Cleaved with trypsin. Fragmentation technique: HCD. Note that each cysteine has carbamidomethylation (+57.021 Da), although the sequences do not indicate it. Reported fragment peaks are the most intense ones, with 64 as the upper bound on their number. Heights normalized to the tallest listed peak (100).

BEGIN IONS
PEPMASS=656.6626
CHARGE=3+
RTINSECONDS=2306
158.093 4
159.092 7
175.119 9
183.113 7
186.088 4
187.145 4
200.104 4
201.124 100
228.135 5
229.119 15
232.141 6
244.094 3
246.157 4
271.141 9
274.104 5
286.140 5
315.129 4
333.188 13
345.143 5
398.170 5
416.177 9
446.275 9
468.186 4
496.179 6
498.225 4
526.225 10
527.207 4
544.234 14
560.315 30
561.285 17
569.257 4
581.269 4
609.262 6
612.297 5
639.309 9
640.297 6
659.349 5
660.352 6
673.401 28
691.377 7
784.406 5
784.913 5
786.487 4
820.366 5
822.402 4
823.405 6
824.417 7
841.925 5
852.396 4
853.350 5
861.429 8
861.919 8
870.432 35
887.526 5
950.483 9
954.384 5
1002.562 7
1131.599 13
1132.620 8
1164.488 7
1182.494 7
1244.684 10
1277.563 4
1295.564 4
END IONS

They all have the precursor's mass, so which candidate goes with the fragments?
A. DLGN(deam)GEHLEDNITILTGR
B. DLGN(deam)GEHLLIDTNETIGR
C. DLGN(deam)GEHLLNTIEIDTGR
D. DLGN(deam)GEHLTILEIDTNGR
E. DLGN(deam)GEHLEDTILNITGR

Candidate E.

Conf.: very high, 98%
Identified fragments:
- 175.119: y1
- 232.141: y2
- 333.188: y3
- 446.275: y4
- 560.315: y5
- 673.401: y6
- 786.487: y7
- 887.526: y8
- 1002.562: y9
- 1131.599: y10
- 1244.684: y11
- 691.377: y12^2
- 784.406: y14^2
- 841.925: y15^2
- 870.432: y16^2
- 229.119: b2
- 286.140: b3
- 1182.494: b11
- 1295.564: b12
- 158.093: y1-NH3
- 861.429: y16-H2O^2
- 861.919: y16-NH3^2
- 1164.488: b11-H2O
- 1277.563: b12-H2O
- 201.124: a2
- 228.135: int. LN
- 784.913: y14^2 M+1